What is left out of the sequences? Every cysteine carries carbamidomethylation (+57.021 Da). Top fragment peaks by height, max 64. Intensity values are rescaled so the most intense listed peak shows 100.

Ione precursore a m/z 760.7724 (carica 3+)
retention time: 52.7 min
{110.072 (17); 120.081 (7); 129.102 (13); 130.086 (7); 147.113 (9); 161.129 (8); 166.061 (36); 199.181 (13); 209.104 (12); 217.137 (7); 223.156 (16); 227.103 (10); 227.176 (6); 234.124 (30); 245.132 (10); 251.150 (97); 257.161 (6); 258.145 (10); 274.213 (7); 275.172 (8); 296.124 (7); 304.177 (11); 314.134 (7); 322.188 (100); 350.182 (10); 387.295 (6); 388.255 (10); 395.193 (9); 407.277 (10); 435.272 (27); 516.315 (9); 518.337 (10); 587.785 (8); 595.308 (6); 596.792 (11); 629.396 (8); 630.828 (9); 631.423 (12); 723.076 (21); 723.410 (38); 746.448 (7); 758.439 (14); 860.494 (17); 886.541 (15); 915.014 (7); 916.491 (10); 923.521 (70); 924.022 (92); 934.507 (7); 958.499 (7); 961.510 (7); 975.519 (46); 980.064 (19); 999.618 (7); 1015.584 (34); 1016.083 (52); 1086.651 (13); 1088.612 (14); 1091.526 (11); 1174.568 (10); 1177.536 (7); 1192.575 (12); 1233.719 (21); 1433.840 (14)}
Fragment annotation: y1 +K at 147.113, y2 +Q at 275.172, y3 +L at 388.255, y4 +Q at 516.315, y5 +I at 629.396, y6 +E at 758.439, y7 +K at 886.541, y8 +L at 999.618, y9 +S at 1086.651, y10 +F at 1233.719, y12 +SI at 1433.840, y16(2+) at 923.521, y17(2+) +L at 980.064, y18(2+) +A at 1015.584, y19(3+) +H at 723.076, b2 +IH at 251.150, b3 +A at 322.188, b4 +L at 435.272, b9 at 934.507, y1-H2O at 129.102, y1-NH3 at 130.086, y2-H2O at 257.161, y2-NH3 at 258.145, y16-NH3(2+) at 915.014, b3-H2O at 304.177, b9-H2O at 916.491, a2 at 223.156, a4 at 407.277, internal-HA at 209.104, internal-PE at 227.103, internal-PES-H2O at 296.124, internal-PES at 314.134, immonium H at 110.072, immonium F at 120.081, y19(3+) M+1 at 723.410, y16(2+) M+1 at 924.022, y18(2+) M+1 at 1016.083
Ranking:
* IHALPESVSIFSLKEIQLQK	0.99
Protein's organism: Homo sapiens
Measured neutral mass: 2279.295 Da
Order not shown by the fragments: P5-V8

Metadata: Sample origin: Homo sapiens. Proteins were subjected to digestion with trypsin. Fragmentation: HCD.